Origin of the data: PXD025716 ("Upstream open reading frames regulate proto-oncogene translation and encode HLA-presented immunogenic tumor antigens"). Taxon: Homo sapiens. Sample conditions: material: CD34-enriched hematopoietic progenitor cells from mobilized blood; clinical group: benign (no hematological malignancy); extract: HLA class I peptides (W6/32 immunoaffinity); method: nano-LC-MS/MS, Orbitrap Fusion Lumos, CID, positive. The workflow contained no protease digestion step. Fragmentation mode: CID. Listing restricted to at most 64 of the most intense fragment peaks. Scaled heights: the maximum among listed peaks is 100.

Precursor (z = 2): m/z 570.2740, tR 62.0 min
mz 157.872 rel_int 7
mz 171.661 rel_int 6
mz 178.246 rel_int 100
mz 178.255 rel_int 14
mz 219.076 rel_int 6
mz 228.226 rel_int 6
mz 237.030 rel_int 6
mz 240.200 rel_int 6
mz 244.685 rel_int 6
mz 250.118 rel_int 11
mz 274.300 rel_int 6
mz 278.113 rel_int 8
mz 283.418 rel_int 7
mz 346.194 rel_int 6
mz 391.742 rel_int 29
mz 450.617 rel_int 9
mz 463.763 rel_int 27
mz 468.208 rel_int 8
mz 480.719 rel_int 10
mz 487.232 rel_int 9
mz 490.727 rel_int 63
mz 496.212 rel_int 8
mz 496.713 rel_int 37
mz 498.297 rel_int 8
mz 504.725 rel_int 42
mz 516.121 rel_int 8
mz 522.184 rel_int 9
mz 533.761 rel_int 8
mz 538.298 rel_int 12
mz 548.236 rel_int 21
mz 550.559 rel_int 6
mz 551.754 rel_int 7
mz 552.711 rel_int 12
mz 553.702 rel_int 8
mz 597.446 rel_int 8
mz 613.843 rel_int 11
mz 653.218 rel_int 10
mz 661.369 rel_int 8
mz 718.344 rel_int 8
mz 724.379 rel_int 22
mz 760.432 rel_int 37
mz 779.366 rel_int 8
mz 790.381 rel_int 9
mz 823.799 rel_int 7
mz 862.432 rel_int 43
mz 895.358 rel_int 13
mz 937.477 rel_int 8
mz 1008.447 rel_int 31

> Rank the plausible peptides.
NYDEMKNLL
Probability: 99%

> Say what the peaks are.
250.118 [a2]; 278.113 [b2]; 496.212 [b8-NH3²⁺]; 504.725 [b8²⁺]; 522.184 [b4]; 653.218 [b5]; 862.432 [y7]; 895.358 [b7]; 1008.447 [b8]

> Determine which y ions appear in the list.
y7.